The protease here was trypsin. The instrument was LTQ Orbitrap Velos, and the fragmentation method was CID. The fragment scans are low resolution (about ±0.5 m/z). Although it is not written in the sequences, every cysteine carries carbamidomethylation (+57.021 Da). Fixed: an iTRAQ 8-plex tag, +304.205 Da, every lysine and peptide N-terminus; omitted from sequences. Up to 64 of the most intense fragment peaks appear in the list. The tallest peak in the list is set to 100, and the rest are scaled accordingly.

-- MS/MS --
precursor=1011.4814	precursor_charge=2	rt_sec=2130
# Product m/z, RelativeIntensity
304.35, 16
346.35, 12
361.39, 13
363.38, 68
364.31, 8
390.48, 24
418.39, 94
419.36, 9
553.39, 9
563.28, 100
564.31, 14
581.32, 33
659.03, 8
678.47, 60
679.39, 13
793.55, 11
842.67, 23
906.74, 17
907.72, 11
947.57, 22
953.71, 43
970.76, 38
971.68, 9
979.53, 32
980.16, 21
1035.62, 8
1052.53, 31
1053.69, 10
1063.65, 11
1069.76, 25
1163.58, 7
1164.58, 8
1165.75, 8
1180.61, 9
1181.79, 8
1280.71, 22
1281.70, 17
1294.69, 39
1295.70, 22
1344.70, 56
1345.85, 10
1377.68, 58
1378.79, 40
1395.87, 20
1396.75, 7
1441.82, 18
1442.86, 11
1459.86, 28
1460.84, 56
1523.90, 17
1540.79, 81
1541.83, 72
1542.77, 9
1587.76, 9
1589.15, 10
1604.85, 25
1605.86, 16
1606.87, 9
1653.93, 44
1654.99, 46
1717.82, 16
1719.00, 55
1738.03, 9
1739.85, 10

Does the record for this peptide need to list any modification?
Yep: oxidation on M3.

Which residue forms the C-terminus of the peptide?
R, arginine.

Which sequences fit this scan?
IYM[Oxidation]NQVCDDTVTSR
Confidence: secure

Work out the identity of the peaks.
{"363.38": "y3 +TSR", "563.28": "y5 +TV", "678.47": "y6 +D", "793.55": "y7 +D", "953.71": "y8 +C", "1052.53": "y9 +V", "1180.61": "y10 +Q", "1294.69": "y11 +N", "1604.85": "y13 +YM[Oxidation]", "418.39": "b1 +I", "581.32": "b2 +Y", "842.67": "b4 +M[Oxidation]N", "970.76": "b5 +Q", "1069.76": "b6 +V", "1344.70": "b8 +CD", "1459.86": "b9 +D", "346.35": "y3-NH3", "1035.62": "y9-NH3", "1163.58": "y10-NH3", "1587.76": "y13-NH3", "390.48": "a1", "553.39": "a2", "1441.82": "y12 or b9-H2O", "364.31": "y3 isotope", "419.36": "b1 isotope", "564.31": "y5 isotope", "679.39": "y6 isotope", "971.68": "b5 isotope", "1053.69": "y9 isotope", "1181.79": "y10 isotope", "1295.70": "y11 isotope", "1345.85": "b8 isotope", "1605.86": "y13 isotope"}

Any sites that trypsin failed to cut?
Zero.

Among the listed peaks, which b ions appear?
b1, b2, b4, b5, b6, b8 and b9.